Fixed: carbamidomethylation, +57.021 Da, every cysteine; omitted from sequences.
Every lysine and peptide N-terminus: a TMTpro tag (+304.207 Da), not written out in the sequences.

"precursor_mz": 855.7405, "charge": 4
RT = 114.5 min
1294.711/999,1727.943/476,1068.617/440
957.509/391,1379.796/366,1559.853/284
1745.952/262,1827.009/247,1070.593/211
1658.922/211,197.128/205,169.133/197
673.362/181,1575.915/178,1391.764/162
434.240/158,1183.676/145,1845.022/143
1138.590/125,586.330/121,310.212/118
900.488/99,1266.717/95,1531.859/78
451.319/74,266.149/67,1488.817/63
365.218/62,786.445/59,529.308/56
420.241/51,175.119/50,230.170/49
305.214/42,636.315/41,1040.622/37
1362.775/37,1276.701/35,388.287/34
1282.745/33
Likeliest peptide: DSEKPEPPAVSVPVPVLLGNLSGPGLSR
Conf.: 0.99
Chemical formula: C141[13C]14H257N35[15N]4O46; Precursor mass error: +0.2 ppm; Share of listed intensity explained: 93%; Neutral mass: 3418.933 Da
Fragment assignments:
1294.711/999 = b6,1727.943/476 = b11-H2O,1068.617/440 = b4
957.509/391 = y10,1379.796/366 = y14,1559.853/284 = b9
1745.952/262 = b11,1827.009/247 = b12-H2O,1070.593/211 = y11
1658.922/211 = b10,197.128/205 = int VP,169.133/197 = int VP-CO
673.362/181 = y7,1575.915/178 = y16,1391.764/162 = b7
434.240/158 = n/a,1183.676/145 = y12,1845.022/143 = b12
1138.590/125 = n/a,586.330/121 = y6,310.212/118 = int PVL
900.488/99 = y9,1266.717/95 = a6,1531.859/78 = a9
451.319/74 = n/a,266.149/67 = int PPA,1488.817/63 = b8
365.218/62 = int PPAV,786.445/59 = y8,529.308/56 = y5
420.241/51 = b1,175.119/50 = y1,230.170/49 = n/a
305.214/42 = tag ion,636.315/41 = b3,1040.622/37 = a4
1362.775/37 = y14-NH3,1276.701/35 = b6-H2O,388.287/34 = n/a
1282.745/33 = y13

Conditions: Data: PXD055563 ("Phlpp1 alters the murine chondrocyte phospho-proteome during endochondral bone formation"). The sample analysed here came from Mus musculus. Sample details: material: chondrocytes; extract: total protein (unenriched); fraction: 12. Cleavage enzyme: trypsin. The data come from Orbitrap Fusion Lumos.